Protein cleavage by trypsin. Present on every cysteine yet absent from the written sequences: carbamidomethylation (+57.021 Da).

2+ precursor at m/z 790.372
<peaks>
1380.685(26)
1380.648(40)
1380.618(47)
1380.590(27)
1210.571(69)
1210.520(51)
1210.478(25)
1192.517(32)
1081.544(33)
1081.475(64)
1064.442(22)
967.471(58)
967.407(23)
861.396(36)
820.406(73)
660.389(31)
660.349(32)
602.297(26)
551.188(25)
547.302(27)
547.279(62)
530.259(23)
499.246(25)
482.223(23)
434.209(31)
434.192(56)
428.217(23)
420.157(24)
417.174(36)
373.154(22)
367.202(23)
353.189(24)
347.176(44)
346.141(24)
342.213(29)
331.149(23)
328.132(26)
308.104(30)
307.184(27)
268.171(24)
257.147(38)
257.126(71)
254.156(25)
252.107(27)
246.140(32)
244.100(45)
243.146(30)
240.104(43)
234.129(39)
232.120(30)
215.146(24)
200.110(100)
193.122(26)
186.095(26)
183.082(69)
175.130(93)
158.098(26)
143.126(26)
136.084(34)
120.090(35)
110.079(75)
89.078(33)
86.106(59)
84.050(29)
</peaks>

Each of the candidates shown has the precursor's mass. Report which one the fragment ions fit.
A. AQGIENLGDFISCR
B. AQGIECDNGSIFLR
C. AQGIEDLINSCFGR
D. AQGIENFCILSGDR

It is D, AQGIENFCILSGDR. Per candidate, the matched b and y ions number 7 for A, 6 for B, 6 for C and 12 for D.

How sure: 0.99
Peak annotations:
ion	m/z
y3	347.176
y4	434.192
y5	547.279
y6	660.349
y7	820.406
y8	967.471
y9	1081.475
y10	1210.571
y12	1380.648
b2	200.110
b3	257.126
b5	499.246
y1-NH3	158.098
y4-NH3	417.174
y5-NH3	530.259
y9-NH3	1064.442
y10-H2O	1192.517
b2-NH3	183.082
b3-NH3	240.104
b4-NH3	353.189
b5-NH3	482.223
int FC	308.104
int QGIE	428.217
int ENFC	551.188